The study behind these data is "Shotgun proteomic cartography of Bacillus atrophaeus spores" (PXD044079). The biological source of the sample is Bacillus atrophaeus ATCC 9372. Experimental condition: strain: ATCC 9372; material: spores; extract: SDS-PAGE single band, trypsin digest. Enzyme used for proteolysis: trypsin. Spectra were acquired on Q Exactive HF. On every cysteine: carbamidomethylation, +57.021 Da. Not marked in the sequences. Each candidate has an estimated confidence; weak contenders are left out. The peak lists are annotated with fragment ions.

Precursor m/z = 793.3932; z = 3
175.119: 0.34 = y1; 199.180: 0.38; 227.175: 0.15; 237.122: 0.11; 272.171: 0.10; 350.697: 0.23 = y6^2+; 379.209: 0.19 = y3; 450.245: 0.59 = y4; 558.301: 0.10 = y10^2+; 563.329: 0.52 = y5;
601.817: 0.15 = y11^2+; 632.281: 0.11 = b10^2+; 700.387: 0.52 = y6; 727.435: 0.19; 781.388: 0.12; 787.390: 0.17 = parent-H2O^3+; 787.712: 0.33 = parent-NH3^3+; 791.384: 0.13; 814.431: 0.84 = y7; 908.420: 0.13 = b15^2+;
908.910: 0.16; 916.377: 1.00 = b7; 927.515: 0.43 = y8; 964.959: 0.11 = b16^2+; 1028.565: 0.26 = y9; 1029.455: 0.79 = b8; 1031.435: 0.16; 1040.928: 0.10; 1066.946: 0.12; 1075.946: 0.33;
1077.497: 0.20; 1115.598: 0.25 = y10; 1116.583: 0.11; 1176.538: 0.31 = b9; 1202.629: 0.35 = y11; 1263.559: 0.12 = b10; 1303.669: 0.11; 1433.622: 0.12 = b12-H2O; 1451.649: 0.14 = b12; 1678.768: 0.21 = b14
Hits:
#1 AWEREEDIFSSTLNHLAGFR [almost certain]
Modified residues: none | Formula: C106H156N30O33 | Mass error: +5.3 ppm | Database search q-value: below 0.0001 | Observed mass: 2377.158 Da